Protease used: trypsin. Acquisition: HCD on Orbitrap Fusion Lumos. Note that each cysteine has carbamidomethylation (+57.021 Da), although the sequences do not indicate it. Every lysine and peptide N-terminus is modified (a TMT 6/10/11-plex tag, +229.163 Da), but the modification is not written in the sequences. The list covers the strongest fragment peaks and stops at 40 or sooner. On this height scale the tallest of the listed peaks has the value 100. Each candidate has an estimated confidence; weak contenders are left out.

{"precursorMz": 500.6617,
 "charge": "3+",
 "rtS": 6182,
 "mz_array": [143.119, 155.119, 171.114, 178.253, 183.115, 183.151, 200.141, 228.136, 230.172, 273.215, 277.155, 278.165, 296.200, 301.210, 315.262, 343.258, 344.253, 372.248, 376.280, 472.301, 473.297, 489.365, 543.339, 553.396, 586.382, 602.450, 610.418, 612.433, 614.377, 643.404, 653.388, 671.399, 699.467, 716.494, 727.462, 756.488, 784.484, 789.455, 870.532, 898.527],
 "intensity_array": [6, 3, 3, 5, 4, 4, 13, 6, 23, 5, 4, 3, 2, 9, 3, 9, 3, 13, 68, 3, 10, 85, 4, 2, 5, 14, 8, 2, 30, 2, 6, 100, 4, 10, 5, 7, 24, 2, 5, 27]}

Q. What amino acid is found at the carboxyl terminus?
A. Lysine, symbol K.

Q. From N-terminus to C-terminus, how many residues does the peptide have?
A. 10 amino acid residues.

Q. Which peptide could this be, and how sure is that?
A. AAELGLNILK
How sure: 99%

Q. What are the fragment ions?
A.
mz,ion
143.12,int(LG-CO)
171.11,int(LG)
200.14,int(LN-CO)
228.14,int(LN)
230.17,whole tag
273.22,a(1)
301.21,b(1)
344.25,a(2)
372.25,b(2)
376.28,y(1)
473.30,a(3)
489.37,y(2)
586.38,a(4)
602.45,y(3)
614.38,b(4)
643.40,a(5)
653.39,b(5)-H2O
671.40,b(5)
699.47,y(4)-NH3
716.49,y(4)
756.49,a(6)
784.48,b(6)
870.53,a(7)
898.53,b(7)

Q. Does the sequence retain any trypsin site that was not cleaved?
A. No, none.

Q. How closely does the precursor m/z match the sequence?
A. Calculated m/z: 500.6569; error: +9.6 ppm.

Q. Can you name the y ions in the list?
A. y1, y2, y3 and y4.

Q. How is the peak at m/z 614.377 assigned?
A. m/z: 614.377 | Ion: b(4) | Description: the first 4 residues (AAEL), charge 1+